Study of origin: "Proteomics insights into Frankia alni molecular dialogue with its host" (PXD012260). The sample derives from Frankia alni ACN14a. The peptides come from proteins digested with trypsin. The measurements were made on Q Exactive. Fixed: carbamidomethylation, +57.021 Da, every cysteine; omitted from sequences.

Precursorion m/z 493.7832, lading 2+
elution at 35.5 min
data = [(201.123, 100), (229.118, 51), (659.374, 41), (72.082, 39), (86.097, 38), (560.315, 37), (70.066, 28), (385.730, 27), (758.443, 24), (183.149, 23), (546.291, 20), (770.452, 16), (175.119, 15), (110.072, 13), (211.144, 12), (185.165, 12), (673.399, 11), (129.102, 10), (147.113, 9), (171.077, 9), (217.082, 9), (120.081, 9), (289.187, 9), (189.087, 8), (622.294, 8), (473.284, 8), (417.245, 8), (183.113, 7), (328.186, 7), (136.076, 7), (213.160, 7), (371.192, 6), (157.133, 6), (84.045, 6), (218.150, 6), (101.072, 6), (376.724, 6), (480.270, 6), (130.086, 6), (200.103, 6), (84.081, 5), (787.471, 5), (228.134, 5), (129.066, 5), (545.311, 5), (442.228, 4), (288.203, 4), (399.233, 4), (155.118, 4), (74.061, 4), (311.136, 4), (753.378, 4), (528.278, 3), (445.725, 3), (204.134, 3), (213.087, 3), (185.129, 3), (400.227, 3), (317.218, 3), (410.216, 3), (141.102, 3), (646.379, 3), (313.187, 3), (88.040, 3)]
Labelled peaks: y1+ +K (147.113), y2+ +A (218.150), y3+ +A (289.187), y4+ +Q (417.245), y5+ +E (546.291), y6+ +L (659.374), y7+ +V (758.443), b2+ +DL (229.118), b3+ +V (328.186), y1-H2O+ (129.102), y1-NH3+ (130.086), y4-H2O+ (399.233), y5-H2O+ (528.278), a1+ (88.040), a2+ (201.123), int. LV-CO (185.165), int. QA (200.103), int. LV (213.160), int. LEQ (371.192), int. LEQA (442.228), imm V (72.082), imm E-H2O (84.045), imm K-NH3 (84.081), imm L/I (86.097), imm Q (101.072)
Match: DLVLEQAAK (90%)
Modifications: none; Molecular formula: C43H75N11O15; Matched intensity: 56%; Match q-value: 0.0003; Protein: Multifunctional fusion protein (glyQS, Q0RP65); Measured neutral mass: 985.552 Da
Probable co-eluting peptide: TDPLSGLQR [z=2] - y1+ (175.119), b2+ (217.082), y4+ (473.284), y5+ (560.315), y6+ (673.399), y7+ (770.452)